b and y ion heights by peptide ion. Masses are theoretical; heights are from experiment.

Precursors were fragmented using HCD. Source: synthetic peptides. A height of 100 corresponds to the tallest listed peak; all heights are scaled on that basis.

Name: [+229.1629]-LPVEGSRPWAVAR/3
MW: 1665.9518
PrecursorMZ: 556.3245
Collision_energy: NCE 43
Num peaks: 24
175.119 73 y1
246.156 9 y2
343.254 100 b1
345.224 7 y3
350.200 9 y6 2+
416.262 24 y4
428.251 3 y7 2+
440.307 9 b2
471.767 2 y8 2+
484.790 8 b7 2+
500.278 40 y9 2+
533.316 1 b8 2+
539.375 28 b3
564.799 5 y10 2+
602.341 20 y5
614.333 4 y11 2+
661.875 18 b10 2+
662.860 58 y12 2+
668.418 15 b4
699.394 74 y6
711.409 7 b11 2+
725.440 7 b5
746.927 5 b12 2+
812.472 3 b6

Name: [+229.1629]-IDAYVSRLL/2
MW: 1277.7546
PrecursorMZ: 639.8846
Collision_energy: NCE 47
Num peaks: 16
132.102 5 y1
245.186 11 y2
343.254 23 b1
401.287 8 y3
458.281 94 b2
488.319 9 y4
517.795 7 b7 2+
529.318 100 b3
574.337 2 b8 2+
587.388 5 y5
692.382 86 b4
750.451 4 y6
791.450 20 b5
821.488 43 y7
878.482 8 b6
936.515 10 y8

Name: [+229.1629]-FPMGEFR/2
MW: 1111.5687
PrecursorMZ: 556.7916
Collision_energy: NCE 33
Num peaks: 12
175.119 24 y1
322.187 100 y2
368.676 2 y6 2+
377.239 67 b1
474.291 3 b2
508.251 3 y4
605.332 11 b3
639.292 3 y5
662.353 12 b4
736.345 68 y6
791.396 73 b5
938.464 10 b6

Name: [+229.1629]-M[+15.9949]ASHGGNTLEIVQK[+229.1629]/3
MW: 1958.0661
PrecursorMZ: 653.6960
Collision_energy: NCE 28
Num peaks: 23
252.671 2 y2 2+
302.205 3 y3 2+
336.670 2 b4 2+
365.181 3 b5 2+
376.276 34 y1
393.692 4 b6 2+
448.243 3 b2
450.713 19 b7 2+
501.237 33 b8 2+
504.334 78 y2
535.275 9 b3
557.779 17 b9 2+
603.403 78 y3
622.301 100 b10 2+
672.334 9 b4
678.843 36 b11 2+
716.487 38 y4
728.377 10 b12 2+
786.377 2 b6
792.406 3 b13 2+
845.529 31 y5
958.613 7 y6
1059.661 2 y7